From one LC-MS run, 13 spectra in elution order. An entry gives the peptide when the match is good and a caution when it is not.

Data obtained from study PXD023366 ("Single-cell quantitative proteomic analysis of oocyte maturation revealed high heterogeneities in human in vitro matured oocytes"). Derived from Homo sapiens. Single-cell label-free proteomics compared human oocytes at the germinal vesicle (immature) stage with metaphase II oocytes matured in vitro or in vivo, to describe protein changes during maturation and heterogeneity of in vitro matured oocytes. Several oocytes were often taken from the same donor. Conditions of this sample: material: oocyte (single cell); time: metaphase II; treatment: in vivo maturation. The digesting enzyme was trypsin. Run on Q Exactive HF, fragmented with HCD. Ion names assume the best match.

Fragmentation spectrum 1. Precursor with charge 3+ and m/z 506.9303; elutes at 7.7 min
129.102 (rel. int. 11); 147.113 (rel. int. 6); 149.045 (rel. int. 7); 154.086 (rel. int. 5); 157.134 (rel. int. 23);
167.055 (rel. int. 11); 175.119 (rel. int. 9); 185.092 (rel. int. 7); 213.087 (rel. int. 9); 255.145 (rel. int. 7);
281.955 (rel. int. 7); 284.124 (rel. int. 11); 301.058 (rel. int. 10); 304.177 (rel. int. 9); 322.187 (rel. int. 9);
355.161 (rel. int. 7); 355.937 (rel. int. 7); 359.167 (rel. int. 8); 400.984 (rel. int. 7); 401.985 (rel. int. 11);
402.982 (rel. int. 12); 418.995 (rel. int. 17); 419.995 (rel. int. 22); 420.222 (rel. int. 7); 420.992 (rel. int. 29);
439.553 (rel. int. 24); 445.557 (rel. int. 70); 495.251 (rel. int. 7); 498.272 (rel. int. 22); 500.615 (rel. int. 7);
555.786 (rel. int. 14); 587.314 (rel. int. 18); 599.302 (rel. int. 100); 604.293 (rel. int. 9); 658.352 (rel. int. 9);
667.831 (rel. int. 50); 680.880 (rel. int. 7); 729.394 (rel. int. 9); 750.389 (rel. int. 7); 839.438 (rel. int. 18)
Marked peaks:
* 175.12 = y1 +R
* 839.44 = y8
* 420.22 = y8(2+)
* 498.27 = y9(2+) +R
* 555.79 = y10(2+) +D
* 599.30 = y11(2+) +S
* 667.83 = y12(2+) +H
* 445.56 = y12(3+)
* 322.19 = b3 +ALH
* 255.15 = y2-NH3
* 304.18 = b3-H2O
* 157.13 = a2
* 185.09 = internal PS
* 359.17 = internal SDR
First choice: ALHSDRPPSASQPR (strong)
Further peaks fit a co-eluting peptide: DPAAAPATGNK (2+, m/z 506.76): y1 147.11, b2 213.09, b3 284.12, b4 355.16, y6 587.31, y7 658.35, y8 729.39

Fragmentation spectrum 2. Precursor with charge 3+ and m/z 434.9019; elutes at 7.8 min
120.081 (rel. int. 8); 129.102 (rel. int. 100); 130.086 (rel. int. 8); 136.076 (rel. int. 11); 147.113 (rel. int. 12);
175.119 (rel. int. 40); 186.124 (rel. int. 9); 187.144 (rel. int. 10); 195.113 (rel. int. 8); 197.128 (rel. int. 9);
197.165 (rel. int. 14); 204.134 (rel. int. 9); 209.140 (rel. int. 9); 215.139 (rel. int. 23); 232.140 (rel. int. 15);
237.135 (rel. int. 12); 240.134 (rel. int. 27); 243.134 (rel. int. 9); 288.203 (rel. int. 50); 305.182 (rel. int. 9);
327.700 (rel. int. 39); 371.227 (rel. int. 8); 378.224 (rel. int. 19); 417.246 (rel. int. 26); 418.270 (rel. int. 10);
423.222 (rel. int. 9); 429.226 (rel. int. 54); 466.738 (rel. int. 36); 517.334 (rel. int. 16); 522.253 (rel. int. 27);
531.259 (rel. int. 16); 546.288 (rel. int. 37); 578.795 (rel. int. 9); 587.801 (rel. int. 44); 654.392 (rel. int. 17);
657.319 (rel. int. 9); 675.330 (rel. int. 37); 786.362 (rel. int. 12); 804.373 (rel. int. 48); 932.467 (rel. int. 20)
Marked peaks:
* 175.12 = y1 +R
* 288.20 = y2 +I
* 417.25 = y3 +E
* 546.29 = y4 +E
* 675.33 = y5 +E
* 804.37 = y6 +E
* 932.47 = y7 +K
* 466.74 = y7(2+)
* 531.26 = y8(2+) +E
* 587.80 = y9(2+) +L
* 371.23 = b3 +KLE
* 657.32 = y5-H2O
* 786.36 = y6-H2O
* 522.25 = y8-H2O(2+)
* 578.80 = y9-H2O(2+)
* 429.23 = prec-NH3(3+)
* 215.14 = internal LE-CO
* 243.13 = internal LE
First choice: KLEKEEEEIR (very strong)

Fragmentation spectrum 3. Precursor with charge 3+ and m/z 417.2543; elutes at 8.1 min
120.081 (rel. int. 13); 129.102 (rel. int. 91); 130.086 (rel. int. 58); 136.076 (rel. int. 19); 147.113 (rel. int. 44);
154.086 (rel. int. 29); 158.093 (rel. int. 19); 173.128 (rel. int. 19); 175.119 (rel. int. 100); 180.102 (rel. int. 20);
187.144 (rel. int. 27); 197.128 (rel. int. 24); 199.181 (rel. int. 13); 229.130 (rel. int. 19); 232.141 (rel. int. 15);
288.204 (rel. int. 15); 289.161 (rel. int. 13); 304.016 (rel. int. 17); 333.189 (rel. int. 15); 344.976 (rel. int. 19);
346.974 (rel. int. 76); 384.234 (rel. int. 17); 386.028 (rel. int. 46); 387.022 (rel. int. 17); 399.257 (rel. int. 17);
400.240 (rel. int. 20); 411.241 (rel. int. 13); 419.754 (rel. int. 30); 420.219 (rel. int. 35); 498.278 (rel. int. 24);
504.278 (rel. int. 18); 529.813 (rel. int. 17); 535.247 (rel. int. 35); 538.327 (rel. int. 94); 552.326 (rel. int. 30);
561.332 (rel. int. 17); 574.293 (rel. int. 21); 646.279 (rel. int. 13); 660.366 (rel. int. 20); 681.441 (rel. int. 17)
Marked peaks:
* 147.11 = y1 +K
* 681.44 = y6
* 384.23 = b3 +RLN
* 498.28 = b4 +N
* 419.75 = b7(2+) +AIR
* 552.33 = b10(2+) +PPA
* 129.10 = y1-H2O
* 130.09 = y1-NH3
* 333.19 = b6-NH3(2+)
* 411.24 = b7-NH3(2+)
First choice: RLNNAIRPPAK (very strong)

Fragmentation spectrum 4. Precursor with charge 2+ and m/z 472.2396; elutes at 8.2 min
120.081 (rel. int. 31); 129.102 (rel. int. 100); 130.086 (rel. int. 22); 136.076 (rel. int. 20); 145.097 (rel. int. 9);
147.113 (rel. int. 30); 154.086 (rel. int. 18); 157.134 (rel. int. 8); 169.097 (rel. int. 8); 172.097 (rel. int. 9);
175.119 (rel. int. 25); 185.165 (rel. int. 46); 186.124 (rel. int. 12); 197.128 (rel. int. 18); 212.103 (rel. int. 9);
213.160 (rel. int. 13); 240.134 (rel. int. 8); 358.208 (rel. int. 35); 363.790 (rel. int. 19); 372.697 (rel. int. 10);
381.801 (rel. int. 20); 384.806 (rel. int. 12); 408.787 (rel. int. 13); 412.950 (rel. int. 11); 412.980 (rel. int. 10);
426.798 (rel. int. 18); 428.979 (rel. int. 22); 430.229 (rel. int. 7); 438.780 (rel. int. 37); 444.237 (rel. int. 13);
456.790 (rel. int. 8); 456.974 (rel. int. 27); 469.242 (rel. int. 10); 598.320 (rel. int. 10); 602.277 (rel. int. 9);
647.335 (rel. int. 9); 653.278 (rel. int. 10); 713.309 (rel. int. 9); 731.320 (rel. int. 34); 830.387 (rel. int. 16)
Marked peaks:
* 147.11 = y1 +K
* 358.21 = y3 +PN
* 602.28 = y5 +DE
* 731.32 = y6 +E
* 830.39 = y7 +V
* 213.16 = b2 +IV
* 129.10 = y1-H2O
* 130.09 = y1-NH3
* 469.24 = y4-H2O
* 713.31 = y6-H2O
* 185.17 = a2
First choice: IVEDEPNK (very strong)

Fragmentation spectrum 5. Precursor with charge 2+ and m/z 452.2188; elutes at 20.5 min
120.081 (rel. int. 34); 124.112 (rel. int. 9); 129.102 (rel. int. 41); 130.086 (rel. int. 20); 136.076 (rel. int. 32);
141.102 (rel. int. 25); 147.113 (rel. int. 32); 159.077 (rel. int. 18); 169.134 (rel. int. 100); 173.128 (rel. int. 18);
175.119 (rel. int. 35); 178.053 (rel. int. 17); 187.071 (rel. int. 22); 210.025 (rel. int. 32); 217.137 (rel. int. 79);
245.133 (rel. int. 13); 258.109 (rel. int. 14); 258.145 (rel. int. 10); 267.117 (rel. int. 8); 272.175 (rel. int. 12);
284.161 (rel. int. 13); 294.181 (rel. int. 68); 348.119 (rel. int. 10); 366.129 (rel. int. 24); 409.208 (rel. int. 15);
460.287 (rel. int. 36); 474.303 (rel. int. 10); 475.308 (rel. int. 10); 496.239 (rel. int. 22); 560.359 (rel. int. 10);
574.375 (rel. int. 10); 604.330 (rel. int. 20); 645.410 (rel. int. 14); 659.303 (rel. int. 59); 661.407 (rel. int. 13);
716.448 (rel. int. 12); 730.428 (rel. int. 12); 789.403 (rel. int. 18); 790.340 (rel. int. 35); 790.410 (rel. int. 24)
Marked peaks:
* 147.11 = y1 +K
* 294.18 = y2 +F
* 409.21 = y3 +D
* 496.24 = y4 +S
* 659.30 = y5 +Y
* 790.34 = y6 +M
* 245.13 = b2 +IM
* 129.10 = y1-H2O
* 130.09 = y1-NH3
* 217.14 = a2
* 348.12 = internal YSD-H2O
* 366.13 = internal YSD
* 120.08 = imm(F)
* 136.08 = imm(Y)
First choice: IMYSDFK (very strong)

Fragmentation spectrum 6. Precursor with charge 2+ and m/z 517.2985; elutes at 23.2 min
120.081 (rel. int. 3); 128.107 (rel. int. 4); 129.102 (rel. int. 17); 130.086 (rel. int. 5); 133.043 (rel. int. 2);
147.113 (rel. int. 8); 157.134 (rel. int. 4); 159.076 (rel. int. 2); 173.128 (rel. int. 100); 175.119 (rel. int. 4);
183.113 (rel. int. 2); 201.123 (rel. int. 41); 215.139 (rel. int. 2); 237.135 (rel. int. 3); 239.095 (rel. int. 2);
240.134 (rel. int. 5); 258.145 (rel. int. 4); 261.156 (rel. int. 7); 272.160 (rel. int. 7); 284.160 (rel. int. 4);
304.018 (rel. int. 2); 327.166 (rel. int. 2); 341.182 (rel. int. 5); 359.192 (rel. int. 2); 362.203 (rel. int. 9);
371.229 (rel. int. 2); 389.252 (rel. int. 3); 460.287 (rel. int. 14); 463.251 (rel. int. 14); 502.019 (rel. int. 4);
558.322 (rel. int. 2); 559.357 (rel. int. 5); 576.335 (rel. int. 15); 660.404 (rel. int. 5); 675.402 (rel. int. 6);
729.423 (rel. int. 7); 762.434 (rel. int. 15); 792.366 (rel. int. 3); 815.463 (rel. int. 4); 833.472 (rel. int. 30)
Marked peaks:
* 147.11 = y1 +K
* 261.16 = y2 +N
* 362.20 = y3 +T
* 463.25 = y4 +T
* 576.34 = y5 +L
* 675.40 = y6 +V
* 762.43 = y7 +S
* 833.47 = y8 +A
* 201.12 = b2 +SL
* 272.16 = b3 +A
* 359.19 = b4 +S
* 129.10 = y1-H2O
* 130.09 = y1-NH3
* 558.32 = y5-H2O
* 815.46 = y8-H2O
* 183.11 = b2-H2O
* 341.18 = b4-H2O
* 173.13 = a2
* 159.08 = internal AS
* 215.14 = internal LT
* 240.13 = internal ASV-H2O
* 258.15 = internal ASV
* 371.23 = internal LASV
First choice: SLASVLTTNK (very strong)

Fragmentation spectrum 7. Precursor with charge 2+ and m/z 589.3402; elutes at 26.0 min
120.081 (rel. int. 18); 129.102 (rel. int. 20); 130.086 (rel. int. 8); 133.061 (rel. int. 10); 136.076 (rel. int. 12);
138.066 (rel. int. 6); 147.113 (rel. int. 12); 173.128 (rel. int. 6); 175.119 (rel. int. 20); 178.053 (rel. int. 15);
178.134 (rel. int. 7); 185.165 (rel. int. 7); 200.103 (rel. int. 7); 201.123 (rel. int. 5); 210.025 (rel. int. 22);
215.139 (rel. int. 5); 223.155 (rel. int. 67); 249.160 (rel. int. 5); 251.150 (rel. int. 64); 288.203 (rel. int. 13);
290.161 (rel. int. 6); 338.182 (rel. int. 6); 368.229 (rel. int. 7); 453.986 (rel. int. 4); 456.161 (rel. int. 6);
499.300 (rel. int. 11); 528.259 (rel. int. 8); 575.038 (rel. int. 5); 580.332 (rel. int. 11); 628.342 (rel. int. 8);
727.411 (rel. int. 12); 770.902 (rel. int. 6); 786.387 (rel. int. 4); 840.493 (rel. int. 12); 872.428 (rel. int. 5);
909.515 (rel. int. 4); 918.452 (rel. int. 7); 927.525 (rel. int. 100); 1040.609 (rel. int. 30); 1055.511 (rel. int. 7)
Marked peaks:
* 175.12 = y1 +R
* 288.20 = y2 +L
* 499.30 = y4 +NP
* 628.34 = y5 +E
* 727.41 = y6 +V
* 840.49 = y7 +L
* 927.53 = y8 +S
* 1040.61 = y9 +L
* 251.15 = b2 +HL
* 338.18 = b3 +S
* 368.23 = y3-NH3
* 909.52 = y8-H2O
* 223.16 = a2
* 580.33 = prec-H2O(2+)
* 173.13 = internal LS-CO
* 201.12 = internal LS
First choice: HLSLVENPLR (very strong)

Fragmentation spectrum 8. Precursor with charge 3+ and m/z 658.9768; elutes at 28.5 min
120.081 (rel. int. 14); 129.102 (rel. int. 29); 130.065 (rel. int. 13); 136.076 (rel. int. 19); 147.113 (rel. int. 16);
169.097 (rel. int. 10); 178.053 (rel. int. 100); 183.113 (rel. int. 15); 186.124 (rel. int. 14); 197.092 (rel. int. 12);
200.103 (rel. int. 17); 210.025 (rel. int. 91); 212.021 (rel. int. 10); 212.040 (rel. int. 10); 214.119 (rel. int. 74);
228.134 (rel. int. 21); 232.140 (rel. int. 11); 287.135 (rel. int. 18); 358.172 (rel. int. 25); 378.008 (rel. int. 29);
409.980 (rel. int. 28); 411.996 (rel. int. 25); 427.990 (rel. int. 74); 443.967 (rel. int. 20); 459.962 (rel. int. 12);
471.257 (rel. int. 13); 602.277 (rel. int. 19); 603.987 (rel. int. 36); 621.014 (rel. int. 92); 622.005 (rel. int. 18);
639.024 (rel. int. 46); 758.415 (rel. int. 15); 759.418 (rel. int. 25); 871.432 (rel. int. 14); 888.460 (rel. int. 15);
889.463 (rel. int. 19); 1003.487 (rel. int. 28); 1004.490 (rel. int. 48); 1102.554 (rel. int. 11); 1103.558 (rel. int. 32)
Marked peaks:
* 147.11 = y1 +K
* 228.13 = b2 +LN
* 129.10 = y1-H2O
* 358.17 = b3-NH3
* 120.08 = imm(F)
* 136.08 = imm(Y)
First choice: LNFSYC[Carbamidomethyl]EETEIEGQKK (weak)

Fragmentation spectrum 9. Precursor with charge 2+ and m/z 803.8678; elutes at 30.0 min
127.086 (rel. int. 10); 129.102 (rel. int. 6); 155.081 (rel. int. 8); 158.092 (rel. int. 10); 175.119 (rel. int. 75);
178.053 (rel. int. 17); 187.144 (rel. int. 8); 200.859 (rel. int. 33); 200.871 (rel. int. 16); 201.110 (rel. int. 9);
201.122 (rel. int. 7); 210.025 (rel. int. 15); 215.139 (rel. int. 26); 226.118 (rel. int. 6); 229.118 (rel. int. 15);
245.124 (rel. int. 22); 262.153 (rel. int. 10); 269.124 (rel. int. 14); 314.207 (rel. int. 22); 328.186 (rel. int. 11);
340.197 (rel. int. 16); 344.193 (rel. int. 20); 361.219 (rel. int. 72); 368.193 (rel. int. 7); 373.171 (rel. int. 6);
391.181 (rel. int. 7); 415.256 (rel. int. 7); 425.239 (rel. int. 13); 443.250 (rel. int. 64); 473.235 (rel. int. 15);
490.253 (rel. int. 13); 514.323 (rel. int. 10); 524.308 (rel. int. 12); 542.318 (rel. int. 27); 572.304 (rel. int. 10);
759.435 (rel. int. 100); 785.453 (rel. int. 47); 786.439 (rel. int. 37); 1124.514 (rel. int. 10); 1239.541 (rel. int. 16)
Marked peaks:
* 391.18 = y3 +EDK
* 490.25 = y4 +V
* 1124.51 = y10
* 1239.54 = y11 +D
* 155.08 = b2 +GP
* 269.12 = b3 +N
* 368.19 = b4 +V
* 129.10 = y1-H2O
* 373.17 = y3-H2O
* 127.09 = a2
* 340.20 = a4
First choice: GPNVDSSTDMLVEDK (strong)

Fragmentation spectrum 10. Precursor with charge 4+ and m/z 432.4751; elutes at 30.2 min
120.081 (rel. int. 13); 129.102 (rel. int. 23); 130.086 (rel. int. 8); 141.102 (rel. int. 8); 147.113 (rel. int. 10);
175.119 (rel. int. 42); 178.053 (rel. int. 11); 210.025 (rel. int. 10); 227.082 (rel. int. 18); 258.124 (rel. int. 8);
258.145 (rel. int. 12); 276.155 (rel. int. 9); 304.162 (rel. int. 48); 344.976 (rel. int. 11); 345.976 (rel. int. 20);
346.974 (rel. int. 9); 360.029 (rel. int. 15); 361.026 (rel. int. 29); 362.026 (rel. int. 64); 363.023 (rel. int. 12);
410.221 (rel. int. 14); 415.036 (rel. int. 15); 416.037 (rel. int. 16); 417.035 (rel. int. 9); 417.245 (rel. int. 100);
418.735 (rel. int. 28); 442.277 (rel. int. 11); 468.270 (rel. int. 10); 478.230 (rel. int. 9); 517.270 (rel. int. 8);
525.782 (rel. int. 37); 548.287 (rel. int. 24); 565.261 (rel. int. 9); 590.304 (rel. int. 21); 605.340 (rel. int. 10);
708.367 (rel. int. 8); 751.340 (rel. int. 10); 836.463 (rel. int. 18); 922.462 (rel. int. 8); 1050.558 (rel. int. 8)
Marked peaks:
* 175.12 = y1 +R
* 304.16 = y2 +E
* 417.25 = y3 +L
* 548.29 = y4 +M
* 258.15 = b2 +KE
* 836.46 = b7
* 418.74 = b7(2+)
* 468.27 = b8(2+) +V
* 1050.56 = b9 +D
* 525.78 = b9(2+)
* 590.30 = b10(2+) +E
* 410.22 = b7-NH3(2+)
* 517.27 = b9-NH3(2+)
First choice: KERPPLDVDEMLER (very strong)

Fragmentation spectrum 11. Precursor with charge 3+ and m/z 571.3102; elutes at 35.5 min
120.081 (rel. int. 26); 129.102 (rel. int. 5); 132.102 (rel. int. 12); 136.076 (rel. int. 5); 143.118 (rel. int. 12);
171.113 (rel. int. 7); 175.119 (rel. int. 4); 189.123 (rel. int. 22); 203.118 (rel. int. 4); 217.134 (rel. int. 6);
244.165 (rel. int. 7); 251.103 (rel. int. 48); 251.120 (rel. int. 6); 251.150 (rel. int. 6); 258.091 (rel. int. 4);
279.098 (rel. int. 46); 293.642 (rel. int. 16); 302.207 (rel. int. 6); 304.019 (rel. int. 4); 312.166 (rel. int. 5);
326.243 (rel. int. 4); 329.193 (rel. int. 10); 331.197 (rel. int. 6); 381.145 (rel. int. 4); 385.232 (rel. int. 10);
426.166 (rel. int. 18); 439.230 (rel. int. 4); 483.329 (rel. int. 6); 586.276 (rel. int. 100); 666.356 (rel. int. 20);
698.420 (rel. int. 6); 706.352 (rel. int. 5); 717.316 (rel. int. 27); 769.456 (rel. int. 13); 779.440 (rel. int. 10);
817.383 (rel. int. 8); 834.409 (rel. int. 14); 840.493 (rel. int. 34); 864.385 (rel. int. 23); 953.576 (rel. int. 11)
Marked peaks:
* 244.17 = y2 +PK
* 331.20 = y3 +S
* 706.35 = y6 +NNF
* 834.41 = y7 +Q
* 251.15 = b2 +HL
* 439.23 = b4 +TS
* 666.36 = b6 +LN
* 779.44 = b7 +L
* 129.10 = y1-H2O
* 817.38 = y7-NH3
* 120.08 = imm(F)
First choice: HLTSLNLVQNNFSPK (very strong)
Further peaks fit a co-eluting peptide: KLVAASQAALGL (2+, m/z 571.35): y1 132.10, y2 189.12, y3 302.21, b5 483.33, b7 698.42, b8 769.46, b9 840.49, b10 953.58

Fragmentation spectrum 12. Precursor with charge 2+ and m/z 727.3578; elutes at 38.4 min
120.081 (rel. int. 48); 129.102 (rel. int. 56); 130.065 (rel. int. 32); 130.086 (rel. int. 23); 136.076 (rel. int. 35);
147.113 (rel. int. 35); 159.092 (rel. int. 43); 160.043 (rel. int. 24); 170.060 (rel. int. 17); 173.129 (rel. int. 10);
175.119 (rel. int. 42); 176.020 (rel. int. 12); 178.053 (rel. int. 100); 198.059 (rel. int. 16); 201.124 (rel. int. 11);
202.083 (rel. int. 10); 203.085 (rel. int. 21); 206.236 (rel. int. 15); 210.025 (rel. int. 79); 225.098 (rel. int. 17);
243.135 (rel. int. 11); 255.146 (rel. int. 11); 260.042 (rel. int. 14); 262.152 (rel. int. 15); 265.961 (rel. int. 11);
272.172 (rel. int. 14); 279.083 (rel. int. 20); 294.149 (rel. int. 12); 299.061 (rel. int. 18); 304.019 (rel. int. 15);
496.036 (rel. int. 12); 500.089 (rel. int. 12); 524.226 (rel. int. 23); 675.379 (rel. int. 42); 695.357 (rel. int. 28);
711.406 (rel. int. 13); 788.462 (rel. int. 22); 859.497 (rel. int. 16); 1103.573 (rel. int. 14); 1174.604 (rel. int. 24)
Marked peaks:
* 147.11 = y1 +K
* 294.15 = y2 +M[Oxidation]
* 524.23 = b5
* 129.10 = y1-H2O
* 130.09 = y1-NH3
* 695.36 = prec-CH4SO(2+)
* 120.08 = imm(F)
* 159.09 = imm(W)
First choice: [Gln->pyro-Glu]-QAGFHIHSLWM[Oxidation]K (strong)

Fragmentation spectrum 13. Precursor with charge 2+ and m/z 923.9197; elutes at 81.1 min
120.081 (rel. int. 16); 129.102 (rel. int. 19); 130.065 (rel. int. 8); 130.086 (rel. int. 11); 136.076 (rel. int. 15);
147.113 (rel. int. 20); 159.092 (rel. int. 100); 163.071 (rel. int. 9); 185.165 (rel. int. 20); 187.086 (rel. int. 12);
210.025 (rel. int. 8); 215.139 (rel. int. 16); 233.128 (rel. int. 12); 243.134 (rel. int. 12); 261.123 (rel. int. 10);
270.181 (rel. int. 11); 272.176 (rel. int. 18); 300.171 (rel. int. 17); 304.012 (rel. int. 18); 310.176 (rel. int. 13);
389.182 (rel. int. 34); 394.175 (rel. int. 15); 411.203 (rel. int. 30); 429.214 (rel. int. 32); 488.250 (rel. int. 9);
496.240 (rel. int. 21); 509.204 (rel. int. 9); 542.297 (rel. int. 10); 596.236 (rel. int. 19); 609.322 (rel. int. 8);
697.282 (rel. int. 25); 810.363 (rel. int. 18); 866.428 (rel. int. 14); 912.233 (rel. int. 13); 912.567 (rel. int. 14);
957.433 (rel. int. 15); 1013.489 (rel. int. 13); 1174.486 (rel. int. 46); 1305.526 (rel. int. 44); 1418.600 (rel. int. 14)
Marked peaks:
* 147.11 = y1 +K
* 394.18 = y3 +SC[Carbamidomethyl]
* 509.20 = y4 +D
* 596.24 = y5 +S
* 697.28 = y6 +T
* 810.36 = y7 +L
* 957.43 = y8 +F
* 1174.49 = y10 +GC[Carbamidomethyl]
* 1305.53 = y11 +M
* 1418.60 = y12 +L
* 243.13 = b2 +EL
* 429.21 = b3 +W
* 542.30 = b4 +L
* 129.10 = y1-H2O
* 130.09 = y1-NH3
* 411.20 = b3-H2O
* 215.14 = a2
* 272.18 = internal LW-CO
* 300.17 = internal LW
* 120.08 = imm(F)
* 159.09 = imm(W)
First choice: ELWLMGC[Carbamidomethyl]FLTSDSC[Carbamidomethyl]K (strong)